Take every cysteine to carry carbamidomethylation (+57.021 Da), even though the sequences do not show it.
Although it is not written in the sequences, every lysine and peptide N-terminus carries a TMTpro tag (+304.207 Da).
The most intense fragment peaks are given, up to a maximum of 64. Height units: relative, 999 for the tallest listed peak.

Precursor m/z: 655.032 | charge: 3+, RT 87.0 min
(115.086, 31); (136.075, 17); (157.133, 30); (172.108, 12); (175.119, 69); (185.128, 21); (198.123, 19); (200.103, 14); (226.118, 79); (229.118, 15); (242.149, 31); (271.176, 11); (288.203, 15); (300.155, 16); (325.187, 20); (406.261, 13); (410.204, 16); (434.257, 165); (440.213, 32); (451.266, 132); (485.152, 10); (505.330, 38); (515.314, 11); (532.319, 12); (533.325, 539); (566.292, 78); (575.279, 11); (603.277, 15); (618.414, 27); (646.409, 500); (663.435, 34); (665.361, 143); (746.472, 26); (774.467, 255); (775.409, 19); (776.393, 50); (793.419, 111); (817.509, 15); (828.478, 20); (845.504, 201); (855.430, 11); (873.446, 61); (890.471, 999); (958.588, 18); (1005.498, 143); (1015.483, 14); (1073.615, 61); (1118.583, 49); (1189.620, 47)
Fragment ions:
m/z 175.12: y(1)
m/z 288.20: y(2)
m/z 451.27: y(3)
m/z 566.29: y(4)
m/z 665.36: y(5)
m/z 793.42: y(6)
m/z 890.47: y(7)
m/z 1005.50: y(8)
m/z 1118.58: y(9)
m/z 1189.62: y(10)
m/z 434.26: b(1)
m/z 533.33: b(2)
m/z 646.41: b(3)
m/z 774.47: b(4)
m/z 845.50: b(5)
m/z 958.59: b(6)
m/z 1073.62: b(7)
m/z 271.18: y(2)-NH3
m/z 775.41: y(6)-H2O
m/z 776.39: y(6)-NH3
m/z 873.45: y(7)-NH3
m/z 515.31: b(2)-H2O
m/z 828.48: b(5)-NH3
m/z 406.26: a(1)
m/z 505.33: a(2)
m/z 618.41: a(3)
m/z 746.47: a(4)
m/z 817.51: a(5)
m/z 157.13: AL-CO internal
m/z 172.11: QA-CO internal
m/z 185.13: AL internal
m/z 198.12: PQ-CO internal
m/z 200.10: QA internal
m/z 226.12: PQ internal
m/z 229.12: LD internal
m/z 242.15: LQ internal
m/z 300.16: ALD internal
m/z 325.19: PQV internal
m/z 440.21: DPQV internal
m/z 603.28: PQVDY internal
m/z 136.08: imm(Y)
Candidates:
  EVLQALDPQVDYLR 0.99
Formula: C82[13C]7H144N20[15N]2O27; Intensity explained: 97%; Bond coverage: 13 of 13; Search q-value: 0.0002; Species: Rattus norvegicus; Neutral mass: 1962.074 Da; Order taken from the database: none

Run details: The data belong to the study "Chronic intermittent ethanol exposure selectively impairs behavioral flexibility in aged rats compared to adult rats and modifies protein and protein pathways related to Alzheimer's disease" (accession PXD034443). The sample was taken from Rattus norvegicus. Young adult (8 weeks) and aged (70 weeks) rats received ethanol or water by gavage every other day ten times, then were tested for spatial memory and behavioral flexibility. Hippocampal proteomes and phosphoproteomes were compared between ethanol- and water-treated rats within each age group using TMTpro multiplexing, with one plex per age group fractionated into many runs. The sample: material: hippocampus; time: aged (70 weeks old at start); tmt mix: ethanol gavage and water gavage rats; fraction: 23. Protease for the digest: trypsin. Analysis was carried out on Q Exactive HF.